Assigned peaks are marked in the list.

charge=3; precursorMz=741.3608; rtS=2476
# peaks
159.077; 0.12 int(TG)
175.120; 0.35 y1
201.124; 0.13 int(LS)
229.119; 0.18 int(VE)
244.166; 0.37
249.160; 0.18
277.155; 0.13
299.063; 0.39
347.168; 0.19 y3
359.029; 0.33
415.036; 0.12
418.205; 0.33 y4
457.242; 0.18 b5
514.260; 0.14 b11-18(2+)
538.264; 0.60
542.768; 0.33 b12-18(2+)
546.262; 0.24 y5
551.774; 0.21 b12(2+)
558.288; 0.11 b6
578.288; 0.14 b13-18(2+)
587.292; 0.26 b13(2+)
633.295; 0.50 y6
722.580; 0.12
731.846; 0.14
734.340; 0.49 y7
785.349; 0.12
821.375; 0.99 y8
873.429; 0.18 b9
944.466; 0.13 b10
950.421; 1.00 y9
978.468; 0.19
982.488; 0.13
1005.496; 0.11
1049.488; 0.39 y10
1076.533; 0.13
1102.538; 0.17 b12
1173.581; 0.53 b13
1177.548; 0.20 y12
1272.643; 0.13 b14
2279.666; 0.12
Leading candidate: KAEGATLSN[+0.9840]ATGAVESTSQAGDR
Reliability: probable
Other contenders: nothing close
Mods: deamidation on N9 | Formula: C88H148N28O39 | Bond coverage: 15 of 22 | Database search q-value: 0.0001 | Source protein: Protein kinase C and casein kinase substrate in neurons protein 1 (Pacsin1, Q61644) | Position in protein: 319-341 | Neutral mass: 2221.061 Da

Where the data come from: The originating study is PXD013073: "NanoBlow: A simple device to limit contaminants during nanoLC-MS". The sample material stems from Mus musculus. Sample details: material: brain tryptic digest; dose: 100 ng peptide injected. Proteolytic enzyme: trypsin. Fragment spectra were generated by HCD and measured on Q Exactive.